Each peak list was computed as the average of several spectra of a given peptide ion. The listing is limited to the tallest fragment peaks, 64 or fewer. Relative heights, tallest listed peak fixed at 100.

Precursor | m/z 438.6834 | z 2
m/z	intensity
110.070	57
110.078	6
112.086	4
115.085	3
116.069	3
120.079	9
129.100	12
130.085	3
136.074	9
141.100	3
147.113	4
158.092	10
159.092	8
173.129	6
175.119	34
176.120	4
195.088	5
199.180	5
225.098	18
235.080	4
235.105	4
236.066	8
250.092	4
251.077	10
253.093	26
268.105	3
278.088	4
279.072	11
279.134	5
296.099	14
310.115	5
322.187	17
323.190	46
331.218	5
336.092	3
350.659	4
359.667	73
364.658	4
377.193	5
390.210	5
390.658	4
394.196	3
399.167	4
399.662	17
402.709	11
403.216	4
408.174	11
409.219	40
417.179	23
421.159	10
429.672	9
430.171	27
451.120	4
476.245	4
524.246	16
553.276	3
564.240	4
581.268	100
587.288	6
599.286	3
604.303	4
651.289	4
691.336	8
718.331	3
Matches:
1. (carb)-DHGDSFR: confident
Formula: C35H49N13O14
Backbone bonds with an ion: 6 of 6
Order not fixed by the main ion series: none
Annotation:
* 110.070 = imm. H
* 112.086 = imm. R-NH3
* 120.079 = imm. F
* 158.092 = y1-NH3
* 175.119 = y1
* 176.120 = y1+i
* 195.088 = internal HG
* 235.105 = internal SF
* 268.105 = a2
* 296.099 = b2
* 310.115 = internal HGD
* 322.187 = y2
* 350.659 = y6-H2O^2
* 359.667 = y6^2
* 409.219 = y3
* 430.171 = p-NH3^2
* 524.246 = y4
* 564.240 = y5-NH3
* 581.268 = y5
* 718.331 = y6

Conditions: Sample from Escherichia coli. Fragmentation was done with HCD.